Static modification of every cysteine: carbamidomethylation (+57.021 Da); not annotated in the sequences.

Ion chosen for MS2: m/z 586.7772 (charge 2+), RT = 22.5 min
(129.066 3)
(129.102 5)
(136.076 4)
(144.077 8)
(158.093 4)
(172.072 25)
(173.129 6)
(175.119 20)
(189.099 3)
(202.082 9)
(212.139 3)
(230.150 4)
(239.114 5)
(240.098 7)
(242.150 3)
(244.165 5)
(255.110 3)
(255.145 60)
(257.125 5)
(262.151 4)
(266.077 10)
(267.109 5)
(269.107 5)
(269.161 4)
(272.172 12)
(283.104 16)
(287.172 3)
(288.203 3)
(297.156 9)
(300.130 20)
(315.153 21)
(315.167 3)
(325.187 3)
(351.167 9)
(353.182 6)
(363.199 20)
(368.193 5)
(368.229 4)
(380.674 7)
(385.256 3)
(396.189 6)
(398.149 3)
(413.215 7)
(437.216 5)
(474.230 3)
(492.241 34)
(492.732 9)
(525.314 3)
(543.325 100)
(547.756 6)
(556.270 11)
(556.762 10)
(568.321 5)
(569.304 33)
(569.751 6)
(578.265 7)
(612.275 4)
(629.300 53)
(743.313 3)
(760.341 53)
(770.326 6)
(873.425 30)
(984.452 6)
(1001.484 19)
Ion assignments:
mz,ion
175.12,y1
262.15,y2
363.20,y3
492.24,y4
629.30,y5
315.15,y5++
760.34,y6
380.67,y6++
873.43,y7
437.22,y7++
1001.48,y8
172.07,b1
300.13,b2
413.22,b3
158.09,y1-NH3
474.23,y4-H2O
612.28,y5-NH3
743.31,y6-NH3
984.45,y8-NH3
492.73,y8-NH3++
283.10,b2-NH3
396.19,b3-NH3
144.08,a1
578.27,precursor-NH3++
239.11,HE-CO internal
242.15,QL internal
267.11,HE internal
269.11,MH internal
398.15,MHE internal
First choice: [Carbamyl]-QQLMHETSR 0.99
Mods: carbamylation on the N-terminus; Chemical formula: C46H77N17O17S; Calculated monoisotopic mass: 1171.5404 Da; Precursor mass error: -0.5 ppm; Taxon: Homo sapiens; Measured neutral mass: 1171.540 Da; Stretches of unproven order: none

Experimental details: The sample was sourced from Homo sapiens. Conditions of this sample: clinical group: histologically normal; time: adult; material: CD4+ T cells; extract: basic reversed-phase peptide fractionation; method: basic reversed-phase fractionation, LTQ Orbitrap Elite; fraction: 10. Digest: trypsin. Fragmentation method: HCD.